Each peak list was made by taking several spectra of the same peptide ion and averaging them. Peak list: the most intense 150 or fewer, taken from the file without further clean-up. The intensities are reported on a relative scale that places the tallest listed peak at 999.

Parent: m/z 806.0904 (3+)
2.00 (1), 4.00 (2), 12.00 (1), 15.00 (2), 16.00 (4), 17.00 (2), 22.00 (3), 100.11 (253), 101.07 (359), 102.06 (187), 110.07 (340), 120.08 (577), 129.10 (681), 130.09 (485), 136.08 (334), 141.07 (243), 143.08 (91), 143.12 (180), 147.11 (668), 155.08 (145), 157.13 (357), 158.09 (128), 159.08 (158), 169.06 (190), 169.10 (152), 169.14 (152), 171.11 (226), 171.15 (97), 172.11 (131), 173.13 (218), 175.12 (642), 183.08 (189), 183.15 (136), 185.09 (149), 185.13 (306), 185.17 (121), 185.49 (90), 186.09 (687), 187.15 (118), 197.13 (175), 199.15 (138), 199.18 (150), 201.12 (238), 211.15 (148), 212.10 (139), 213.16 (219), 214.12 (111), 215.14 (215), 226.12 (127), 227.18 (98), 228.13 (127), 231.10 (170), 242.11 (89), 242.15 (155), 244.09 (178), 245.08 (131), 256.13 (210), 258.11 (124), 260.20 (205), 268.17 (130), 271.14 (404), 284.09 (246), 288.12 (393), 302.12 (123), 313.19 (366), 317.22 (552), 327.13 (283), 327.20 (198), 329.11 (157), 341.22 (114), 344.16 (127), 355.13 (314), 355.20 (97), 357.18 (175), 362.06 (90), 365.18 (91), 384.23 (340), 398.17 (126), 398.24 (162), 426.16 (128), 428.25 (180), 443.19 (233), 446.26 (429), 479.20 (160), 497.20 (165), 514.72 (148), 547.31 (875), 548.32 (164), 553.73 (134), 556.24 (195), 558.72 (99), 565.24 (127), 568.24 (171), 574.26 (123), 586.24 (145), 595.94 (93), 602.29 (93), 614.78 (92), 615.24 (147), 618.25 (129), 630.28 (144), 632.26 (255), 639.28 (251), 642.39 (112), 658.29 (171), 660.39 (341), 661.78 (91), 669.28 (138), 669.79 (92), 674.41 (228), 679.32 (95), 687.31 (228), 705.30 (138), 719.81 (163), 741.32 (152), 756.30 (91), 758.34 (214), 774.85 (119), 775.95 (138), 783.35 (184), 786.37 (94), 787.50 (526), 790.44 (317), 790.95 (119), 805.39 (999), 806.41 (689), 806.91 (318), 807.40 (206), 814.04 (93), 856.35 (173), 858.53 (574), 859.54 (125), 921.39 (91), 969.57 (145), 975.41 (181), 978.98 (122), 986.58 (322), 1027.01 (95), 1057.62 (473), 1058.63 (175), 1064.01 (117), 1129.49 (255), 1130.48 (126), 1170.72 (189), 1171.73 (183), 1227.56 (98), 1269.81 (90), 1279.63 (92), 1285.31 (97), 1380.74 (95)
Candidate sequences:
1) ANDAAGDGTTTATVLAQAI(+14.02)ITEGLK, 99%
Chemical formula: C102H174N28O39
Calculated monoisotopic mass: 2415.2493 Da
Explained intensity: 40%
Taxon: Escherichia coli
Residues whose order the peaks leave open: A1-N2, D3-A5, G6-D7, G8-T11, A12-V14
Peak identities:
mz,ion
101.07,Q immonium
102.06,E immonium
129.10,y1-H2O+
130.09,y1-NH3+
147.11,y1+
158.09,a2+
169.06,b2-NH3+
186.09,b2+
244.09,AGD internal
258.11,DAA internal
260.20,y2+
271.14,AQA internal
284.09,b3-NH3+
288.12,TEG internal
313.19,LAQ internal
317.22,y3+
327.20,QAI(+14.02) internal
355.13,b4-NH3+
384.23,LAQA internal
398.24,AQAI(+14.02) internal
426.16,b5-NH3+
428.25,y4-H2O+
443.19,b5+
446.26,y4+
547.31,y5+
548.32,y5+ iso1
615.24,b7+
642.39,y6-H2O+
660.39,y6+
787.50,y7+
856.35,b10-H2O+
858.53,y8+
859.54,y8+ iso1
975.41,b11+
986.58,y9+
1057.62,y10+
1058.63,y10+ iso1
1170.72,y11+
1171.73,y11+ iso1

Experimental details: The sample was sourced from Escherichia coli. For these spectra the fragmentation method was HCD.